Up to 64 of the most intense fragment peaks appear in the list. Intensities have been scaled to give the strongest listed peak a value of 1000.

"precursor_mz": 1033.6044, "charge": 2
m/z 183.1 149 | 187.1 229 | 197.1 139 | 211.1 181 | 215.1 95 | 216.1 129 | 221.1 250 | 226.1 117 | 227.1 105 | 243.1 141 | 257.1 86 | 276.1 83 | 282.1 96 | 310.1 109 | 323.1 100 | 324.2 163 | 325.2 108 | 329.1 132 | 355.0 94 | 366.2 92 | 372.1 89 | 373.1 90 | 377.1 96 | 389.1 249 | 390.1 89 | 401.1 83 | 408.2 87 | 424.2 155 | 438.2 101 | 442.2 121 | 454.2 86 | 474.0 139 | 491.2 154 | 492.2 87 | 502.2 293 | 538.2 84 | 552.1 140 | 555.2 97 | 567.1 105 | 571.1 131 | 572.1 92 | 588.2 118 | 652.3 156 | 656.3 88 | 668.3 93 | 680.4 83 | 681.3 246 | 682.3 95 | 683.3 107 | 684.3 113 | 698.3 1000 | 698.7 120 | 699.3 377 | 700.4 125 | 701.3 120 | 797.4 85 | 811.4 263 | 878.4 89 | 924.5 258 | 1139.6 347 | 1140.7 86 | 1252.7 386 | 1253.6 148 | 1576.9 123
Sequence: TFQNPLIISQLLPVLNQK
Match confidence: 0.99
Molecular formula: C96H160N24O26 | Monoisotopic mass: 2065.1936 Da | Error: +0.3 ppm | Bonds covered: 11 of 17 | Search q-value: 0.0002 | Observed mass: 2065.194 Da | Order taken from the database: T1-Q3, S9-Q10, P13-V14, N16-K18
Ions assigned:
m/z 183.1 149 [?] | 187.1 229 [?] | 197.1 139 [?] | 211.1 181 [?] | 215.1 95 [?] | 216.1 129 [?] | 221.1 250 [a2] | 226.1 117 [?] | 227.1 105 [?] | 243.1 141 [?] | 257.1 86 [y2-18] | 276.1 83 [?] | 282.1 96 [?] | 310.1 109 [?] | 323.1 100 [?] | 324.2 163 [?] | 325.2 108 [?] | 329.1 132 [?] | 355.0 94 [?] | 366.2 92 [?] | 372.1 89 [y3-17] | 373.1 90 [?] | 377.1 96 [b3] | 389.1 249 [y3] | 390.1 89 [y3 isotope] | 401.1 83 [?] | 408.2 87 [?] | 424.2 155 [?] | 438.2 101 [?] | 442.2 121 [?] | 454.2 86 [?] | 474.0 139 [b4-17] | 491.2 154 [b4] | 492.2 87 [?] | 502.2 293 [y4] | 538.2 84 [?] | 552.1 140 [?] | 555.2 97 [?] | 567.1 105 [?] | 571.1 131 [b5-17] | 572.1 92 [?] | 588.2 118 [b5] | 652.3 156 [?] | 656.3 88 [?] | 668.3 93 [?] | 680.4 83 [y6-18] | 681.3 246 [y6-17] | 682.3 95 [y6-17 isotope] | 683.3 107 [b6-18] | 684.3 113 [b6-17] | 698.3 1000 [y6] | 698.7 120 [?] | 699.3 377 [?] | 700.4 125 [?] | 701.3 120 [b6] | 797.4 85 [b7-17] | 811.4 263 [y7] | 878.4 89 [?] | 924.5 258 [y8] | 1139.6 347 [y10] | 1140.7 86 [y10 isotope] | 1252.7 386 [y11] | 1253.6 148 [y11 isotope] | 1576.9 123 [?]

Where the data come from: The protease here was trypsin. Peptides were fragmented with HCD. Fragment m/z values are accurate only to about 0.5.